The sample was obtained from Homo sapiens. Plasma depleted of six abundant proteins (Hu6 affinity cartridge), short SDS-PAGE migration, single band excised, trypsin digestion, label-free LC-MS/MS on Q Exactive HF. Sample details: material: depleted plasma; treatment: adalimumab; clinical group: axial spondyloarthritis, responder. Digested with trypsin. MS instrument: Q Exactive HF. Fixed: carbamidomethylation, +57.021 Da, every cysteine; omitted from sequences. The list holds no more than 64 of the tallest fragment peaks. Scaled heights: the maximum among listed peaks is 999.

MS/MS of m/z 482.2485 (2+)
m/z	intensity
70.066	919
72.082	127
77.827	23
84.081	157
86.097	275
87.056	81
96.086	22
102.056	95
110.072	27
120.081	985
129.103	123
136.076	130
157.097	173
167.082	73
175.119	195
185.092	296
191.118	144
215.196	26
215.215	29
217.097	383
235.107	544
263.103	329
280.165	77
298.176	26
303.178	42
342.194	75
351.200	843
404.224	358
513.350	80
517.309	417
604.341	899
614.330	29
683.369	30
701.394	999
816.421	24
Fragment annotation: 175.119 [y1 +R], 303.178 [y2 +Q], 404.224 [y3 +T], 517.309 [y4 +L], 604.341 [y5 +S], 701.394 [y6 +P], 351.200 [y6++], 816.421 [y7 +D], 263.103 [b2 +FD], 342.194 [y6-H2O++], 235.107 [a2], 157.097 [int PS-CO], 167.082 [int PS-H2O], 185.092 [int PS], 280.165 [int PSL-H2O], 298.176 [int PSL], 70.066 [imm. P], 86.097 [imm. L/I], 120.081 [imm. F]
What it could be:
#1 FDPSLTQR 99%
Mods: none; Molecular formula: C42H66N12O14; Precursor mass error: +0.3 ppm; Cleavages seen: 7 of 7; Taxon: Homo sapiens; Measured neutral mass: 962.482 Da; Residues whose order the peaks leave open: none